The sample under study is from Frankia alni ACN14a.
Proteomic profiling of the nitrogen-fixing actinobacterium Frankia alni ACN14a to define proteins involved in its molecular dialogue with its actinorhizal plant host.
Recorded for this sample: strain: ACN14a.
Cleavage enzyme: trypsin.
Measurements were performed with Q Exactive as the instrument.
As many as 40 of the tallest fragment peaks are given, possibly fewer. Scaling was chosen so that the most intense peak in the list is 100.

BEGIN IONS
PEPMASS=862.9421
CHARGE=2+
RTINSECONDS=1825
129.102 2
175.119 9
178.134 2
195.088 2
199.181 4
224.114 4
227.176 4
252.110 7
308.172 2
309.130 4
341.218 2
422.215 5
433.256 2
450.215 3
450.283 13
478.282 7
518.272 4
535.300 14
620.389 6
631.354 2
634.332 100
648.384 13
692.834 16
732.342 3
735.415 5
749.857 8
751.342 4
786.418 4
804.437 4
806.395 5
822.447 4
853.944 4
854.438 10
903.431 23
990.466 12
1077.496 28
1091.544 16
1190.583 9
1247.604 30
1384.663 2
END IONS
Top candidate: LLNHGISSPGDPAGAYR, probability 0.99
Formula: C75H117N23O24 | Calculated mass: 1723.8642 Da | Precursor mass error: +3.2 ppm | Share of listed intensity explained: 90% | Backbone bonds with an ion: 9 of 16 | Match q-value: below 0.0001 | Protein's organism: Frankia alni
Peak assignments:
y1	175.119
int. HG	195.088
a2	199.181
int. NH-28	224.114
b2	227.176
int. NH	252.110
int. HGI	308.172
int. NHG	309.130
b3	341.218
int. LNHG	422.215
a4	450.283
b4	478.282
b5-17	518.272
b5	535.300
a6	620.389
b6-17	631.354
y6	634.332
b6	648.384
y14^2	692.834
b7	735.415
y15^2	749.857
b8-18	804.437
b8	822.447
y9	903.431
y10	990.466
y11	1077.496
b11	1091.544
y12	1190.583
y13	1247.604
y14	1384.663